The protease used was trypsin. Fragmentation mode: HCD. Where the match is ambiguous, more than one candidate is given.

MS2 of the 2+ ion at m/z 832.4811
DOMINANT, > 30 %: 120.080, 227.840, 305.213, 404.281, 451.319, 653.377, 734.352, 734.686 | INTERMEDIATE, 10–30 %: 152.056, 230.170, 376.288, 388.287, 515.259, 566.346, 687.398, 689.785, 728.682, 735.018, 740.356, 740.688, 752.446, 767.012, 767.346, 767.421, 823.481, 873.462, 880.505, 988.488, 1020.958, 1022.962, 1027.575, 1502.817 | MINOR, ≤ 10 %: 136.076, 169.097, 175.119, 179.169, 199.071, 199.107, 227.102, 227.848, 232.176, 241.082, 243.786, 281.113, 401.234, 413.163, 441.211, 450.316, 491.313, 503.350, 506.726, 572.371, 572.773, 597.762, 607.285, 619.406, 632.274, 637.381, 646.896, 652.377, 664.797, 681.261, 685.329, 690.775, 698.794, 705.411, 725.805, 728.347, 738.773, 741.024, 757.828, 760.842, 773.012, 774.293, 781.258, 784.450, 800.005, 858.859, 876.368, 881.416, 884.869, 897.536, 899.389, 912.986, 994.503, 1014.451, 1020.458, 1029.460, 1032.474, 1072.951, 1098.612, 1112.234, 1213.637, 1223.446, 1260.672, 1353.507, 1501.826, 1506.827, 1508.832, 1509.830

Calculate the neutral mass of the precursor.
Taking the proton mass 1.00728 off the m/z and then multiplying by 2 gives 1662.948 Da.

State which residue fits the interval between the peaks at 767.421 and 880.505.
The two peaks differ by 113.084; this matches leucine or isoleucine (L/I), residue mass 113.084.

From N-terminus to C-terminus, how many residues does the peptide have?
The peptide has 9 residues.

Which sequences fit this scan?
(tmtpro)-VSFELFADK(tmtpro)
ID confidence: 99%
Other candidates: none

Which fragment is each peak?
ion	m/z
imm F	120.080
whole tag	305.213
a1+	376.288
b1+	404.281
y1+	451.319
b2+	491.313
y2+	566.346
y3+	637.381
b4+	767.421
y4+	784.450
precursor-H2O++	823.481
b5+	880.505
y5+	897.536
b6+	1027.575
b7+	1098.612
b8+	1213.637
y8+	1260.672

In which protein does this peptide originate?
Peptidyl-prolyl cis-trans isomerase A (PPIA, P62937), residues 20 to 28.

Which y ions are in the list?
y1, y2, y3, y4, y5 and y8.